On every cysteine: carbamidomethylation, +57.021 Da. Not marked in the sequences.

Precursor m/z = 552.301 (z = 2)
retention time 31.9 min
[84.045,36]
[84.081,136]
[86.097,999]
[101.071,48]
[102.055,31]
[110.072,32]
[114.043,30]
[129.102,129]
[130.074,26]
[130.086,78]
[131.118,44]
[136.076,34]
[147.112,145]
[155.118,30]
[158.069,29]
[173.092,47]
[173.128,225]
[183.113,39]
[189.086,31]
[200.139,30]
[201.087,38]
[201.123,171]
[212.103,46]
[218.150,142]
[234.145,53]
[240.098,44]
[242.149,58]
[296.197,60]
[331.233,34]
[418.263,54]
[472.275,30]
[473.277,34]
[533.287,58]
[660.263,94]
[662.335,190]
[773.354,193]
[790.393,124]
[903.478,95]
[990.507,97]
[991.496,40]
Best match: LSLQEDSIAK [secure]
Mods: none
Chemical formula: C47H82N12O18
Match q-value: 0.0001
Species: Toxoplasma gondii
Residues the ladder does not order: none
Ion assignments: 84.05: immonium E-H2O | 84.08: immonium K-NH3 | 86.10: immonium L/I | 101.07: immonium Q | 102.06: immonium E | 129.10: y1-H2O+ | 130.09: y1-NH3+ | 147.11: y1+ | 173.13: a2+ | 183.11: b2-H2O+ | 200.14: y2-H2O+ | 201.12: b2+ | 218.15: y2+ | 242.15: LQ internal | 296.20: b3-H2O+ | 331.23: y3+ | 418.26: y4+ | 533.29: y5+ | 662.34: y6+ | 790.39: y7+ | 903.48: y8+ | 990.51: y9+

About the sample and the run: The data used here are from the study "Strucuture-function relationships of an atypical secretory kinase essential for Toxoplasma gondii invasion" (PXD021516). The sample material stems from Toxoplasma gondii GT1. The protease here was trypsin. Acquisition was done on Q Exactive Plus.